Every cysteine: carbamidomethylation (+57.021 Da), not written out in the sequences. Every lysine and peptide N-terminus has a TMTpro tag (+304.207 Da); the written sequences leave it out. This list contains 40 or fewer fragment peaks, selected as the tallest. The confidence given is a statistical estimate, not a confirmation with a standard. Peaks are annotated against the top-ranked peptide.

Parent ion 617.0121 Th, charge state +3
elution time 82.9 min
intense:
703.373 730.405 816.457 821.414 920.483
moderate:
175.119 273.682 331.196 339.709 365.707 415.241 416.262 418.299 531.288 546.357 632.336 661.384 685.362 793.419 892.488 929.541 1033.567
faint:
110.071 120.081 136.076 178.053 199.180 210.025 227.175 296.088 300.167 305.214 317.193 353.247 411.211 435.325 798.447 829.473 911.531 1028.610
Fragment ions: {"175.119": "y1", "317.193": "y3", "416.262": "y4", "531.288": "y5", "632.336": "y6", "703.373": "y7", "816.457": "y8", "929.541": "y9", "1028.610": "y10", "418.299": "b1", "546.357": "b2", "661.384": "b3", "821.414": "b4", "920.483": "b5", "1033.567": "b6", "300.167": "y3-NH3", "685.362": "y7-H2O", "798.447": "y8-H2O", "911.531": "y9-H2O", "793.419": "a4", "892.488": "a5", "199.180": "LL-CO internal", "227.175": "LL internal", "305.214": "whole tag"}
Hits:
1. LQDCVLLATDVAAR - very strong, 99%
PTMs: only the fixed ones; Precursor error: +2.4 ppm; Explained intensity: 78%; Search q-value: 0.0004; From protein: ATP-dependent RNA helicase DDX24 (Ddx24, Q9ESV0); Location: 636-649; Taxon: Mus musculus; Neutral mass: 1848.014 Da

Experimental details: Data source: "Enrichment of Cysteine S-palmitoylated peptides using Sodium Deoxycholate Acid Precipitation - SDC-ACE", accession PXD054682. Species listed for the study: Acyrthosiphon pisum and Mus musculus. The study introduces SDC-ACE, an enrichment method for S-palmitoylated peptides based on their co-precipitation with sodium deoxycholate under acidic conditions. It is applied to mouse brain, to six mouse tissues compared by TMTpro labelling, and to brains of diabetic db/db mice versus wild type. Recorded for this sample: material: tissue membrane protein fraction (pooled TMT mix of six tissues); tmt channels: kidney, heart, brain, liver, brown adipose tissue, white adipose tissue (2 replicates each), tissue mixture; extract: SDC-ACE enriched de-palmitoylated peptides; method: TMTpro labelling, high pH RP fractionation, Orbitrap Exploris 480, HCD; fraction: high pH fraction 04. Protease for the digest: trypsin. Fragmented by HCD.